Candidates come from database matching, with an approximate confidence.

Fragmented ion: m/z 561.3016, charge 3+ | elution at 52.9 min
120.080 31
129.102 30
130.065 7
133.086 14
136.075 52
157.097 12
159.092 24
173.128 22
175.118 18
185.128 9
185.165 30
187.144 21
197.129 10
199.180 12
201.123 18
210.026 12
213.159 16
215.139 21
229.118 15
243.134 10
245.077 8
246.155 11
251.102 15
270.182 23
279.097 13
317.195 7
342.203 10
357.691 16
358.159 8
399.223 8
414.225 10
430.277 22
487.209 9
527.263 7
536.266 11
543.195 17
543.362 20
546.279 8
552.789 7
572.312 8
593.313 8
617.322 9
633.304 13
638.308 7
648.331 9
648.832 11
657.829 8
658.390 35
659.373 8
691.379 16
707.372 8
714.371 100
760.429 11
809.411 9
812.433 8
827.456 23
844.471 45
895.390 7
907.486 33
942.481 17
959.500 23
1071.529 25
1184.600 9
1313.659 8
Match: GVLVEIEDLPASHFR [firm]
Calculated mass: 1680.8835 Da; Precursor error: -0.3 ppm; Cleavages seen: 11 of 14; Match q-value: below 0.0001; Protein's organism: Homo sapiens; Order not fixed by the main ion series: G1-V2, S12-F14
Fragment matches: 175.12 is y1; 546.28 is y4; 617.32 is y5; 714.37 is y6; 357.69 is y6++; 827.46 is y7; 414.23 is y7++; 942.48 is y8; 1071.53 is y9; 536.27 is y9++; 1184.60 is y10; 1313.66 is y11; 157.10 is b2; 270.18 is b3; 527.26 is y9-H2O++; 648.33 is y11-H2O++; 129.10 is a2; 342.20 is int. LVE; 358.16 is int. IED; 120.08 is Imm-F; 648.83 is y11-H2O++ isotope

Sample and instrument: The sample is from Homo sapiens. The study asks how the stress granule nucleator G3BP1 partitions mRNAs and proteins under arsenite-induced oxidative stress in prostate cancer PC-3 cells. For proteomics, APEX proximity labelling compared heavy SILAC cells expressing APEX-G3BP1 with light SILAC cells expressing empty APEX vector, with or without arsenite. Biotinylated proteins were pulled down with streptavidin and the light and heavy samples were mixed per run. Sample details: strain: PC-3; material: cells; extract: streptavidin pull-down of APEX-biotinylated proteins; silac mix: light empty-vector APEX control and heavy APEX-G3BP1. Enzyme: trypsin. Spectra were recorded on Orbitrap Fusion Lumos using HCD fragmentation.